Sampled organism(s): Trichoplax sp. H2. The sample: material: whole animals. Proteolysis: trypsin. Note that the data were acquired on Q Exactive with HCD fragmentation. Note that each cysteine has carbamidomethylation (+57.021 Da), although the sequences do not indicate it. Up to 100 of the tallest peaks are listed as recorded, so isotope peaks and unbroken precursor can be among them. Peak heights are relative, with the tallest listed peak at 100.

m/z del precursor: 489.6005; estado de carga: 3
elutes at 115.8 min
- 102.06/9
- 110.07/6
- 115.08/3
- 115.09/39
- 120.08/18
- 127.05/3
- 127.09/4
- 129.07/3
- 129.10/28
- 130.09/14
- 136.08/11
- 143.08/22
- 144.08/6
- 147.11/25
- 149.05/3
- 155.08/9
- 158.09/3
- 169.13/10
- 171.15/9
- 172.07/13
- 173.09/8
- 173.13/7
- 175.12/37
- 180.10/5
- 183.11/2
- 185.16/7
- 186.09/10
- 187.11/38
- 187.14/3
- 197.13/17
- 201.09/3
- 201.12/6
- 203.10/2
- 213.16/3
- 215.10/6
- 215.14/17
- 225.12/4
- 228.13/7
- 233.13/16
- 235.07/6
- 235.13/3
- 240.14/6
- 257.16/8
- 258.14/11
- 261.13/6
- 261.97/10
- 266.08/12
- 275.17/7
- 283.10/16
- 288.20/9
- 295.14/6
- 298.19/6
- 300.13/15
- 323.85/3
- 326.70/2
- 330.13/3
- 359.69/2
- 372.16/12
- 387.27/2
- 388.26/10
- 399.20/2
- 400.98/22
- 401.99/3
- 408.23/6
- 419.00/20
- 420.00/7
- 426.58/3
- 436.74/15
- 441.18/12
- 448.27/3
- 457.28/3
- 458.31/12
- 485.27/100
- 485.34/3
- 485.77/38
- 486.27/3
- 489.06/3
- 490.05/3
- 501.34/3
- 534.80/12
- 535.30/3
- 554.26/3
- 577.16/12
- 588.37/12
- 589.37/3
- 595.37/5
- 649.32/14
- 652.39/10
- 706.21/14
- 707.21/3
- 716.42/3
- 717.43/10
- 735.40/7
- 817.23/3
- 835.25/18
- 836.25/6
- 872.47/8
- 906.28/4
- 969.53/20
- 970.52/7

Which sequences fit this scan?
NGQVVPGYGHAVLR
Confidence in the match: 0.99

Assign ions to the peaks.
110.07: imm. H
136.08: imm. Y
144.08: a2
158.09: y1-NH3
172.07: b2
175.12: y1
283.10: b3-NH3
288.20: y2
298.19: y5^2
300.13: b3
326.70: y6^2
387.27: y3
399.20: b4
408.23: y7^2
436.74: y8^2
458.31: y4
485.27: y9^2
485.77: y9^2+i
486.27: y9^2+2i
534.80: y10^2
535.30: y10^2+i
595.37: y5
652.39: y6
872.47: y8
969.53: y9

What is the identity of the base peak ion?
m/z 485.27 is labelled y9^2, which refers to the last 9 residues (PGYGHAVLR), charge 2+.